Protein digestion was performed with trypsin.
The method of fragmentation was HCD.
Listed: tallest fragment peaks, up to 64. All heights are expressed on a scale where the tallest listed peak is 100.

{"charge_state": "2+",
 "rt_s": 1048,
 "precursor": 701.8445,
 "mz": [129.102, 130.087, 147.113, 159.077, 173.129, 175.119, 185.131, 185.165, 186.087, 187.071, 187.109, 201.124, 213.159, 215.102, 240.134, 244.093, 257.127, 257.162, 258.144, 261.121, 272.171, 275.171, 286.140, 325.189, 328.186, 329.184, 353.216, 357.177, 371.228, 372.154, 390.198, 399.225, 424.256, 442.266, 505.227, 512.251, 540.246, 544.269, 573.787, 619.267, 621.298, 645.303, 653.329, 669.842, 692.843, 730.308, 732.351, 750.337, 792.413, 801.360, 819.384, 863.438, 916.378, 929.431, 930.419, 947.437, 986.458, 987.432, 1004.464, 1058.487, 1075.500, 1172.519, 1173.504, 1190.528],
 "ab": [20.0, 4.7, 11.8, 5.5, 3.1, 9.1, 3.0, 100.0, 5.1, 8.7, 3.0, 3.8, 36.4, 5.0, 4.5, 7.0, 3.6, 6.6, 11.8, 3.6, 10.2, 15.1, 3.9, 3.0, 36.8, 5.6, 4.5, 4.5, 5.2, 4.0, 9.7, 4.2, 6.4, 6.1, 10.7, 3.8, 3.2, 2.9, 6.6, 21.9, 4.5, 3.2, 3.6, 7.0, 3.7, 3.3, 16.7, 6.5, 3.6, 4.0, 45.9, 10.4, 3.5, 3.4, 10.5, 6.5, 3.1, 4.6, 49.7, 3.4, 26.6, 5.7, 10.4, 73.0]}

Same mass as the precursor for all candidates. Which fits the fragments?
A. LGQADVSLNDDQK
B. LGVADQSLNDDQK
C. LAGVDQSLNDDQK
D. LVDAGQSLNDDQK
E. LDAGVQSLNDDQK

D (LVDAGQSLNDDQK).

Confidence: 99%
Interpreted peaks: 129.102 -> y(1)-H2O; 130.087 -> y(1)-NH3; 147.113 -> y(1); 159.077 -> internal-DA-CO; 173.129 -> internal-SL-CO; 185.165 -> a(2); 186.087 -> internal-GQ; 187.071 -> internal-DA; 187.109 -> internal-VD-CO; 201.124 -> internal-SL; 213.159 -> b(2); 215.102 -> internal-VD; 244.093 -> internal-DQ; 257.127 -> internal-AGQ; 257.162 -> y(2)-H2O; 258.144 -> y(2)-NH3; 275.171 -> y(2); 286.140 -> internal-VDA; 328.186 -> b(3); 329.184 -> internal-QSL; 371.228 -> a(4); 372.154 -> internal-DAGQ; 390.198 -> y(3); 399.225 -> b(4); 505.227 -> y(4); 619.267 -> y(5); 645.303 -> y(12)^2+; 653.329 -> b(7)-H2O; 692.843 -> p-H2O^2+; 732.351 -> y(6); 819.384 -> y(7); 929.431 -> y(8)-H2O; 930.419 -> y(8)-NH3; 947.437 -> y(8); 986.458 -> y(9)-H2O; 987.432 -> y(9)-NH3; 1004.464 -> y(9); 1075.500 -> y(10); 1172.519 -> y(11)-H2O; 1173.504 -> y(11)-NH3; 1190.528 -> y(11)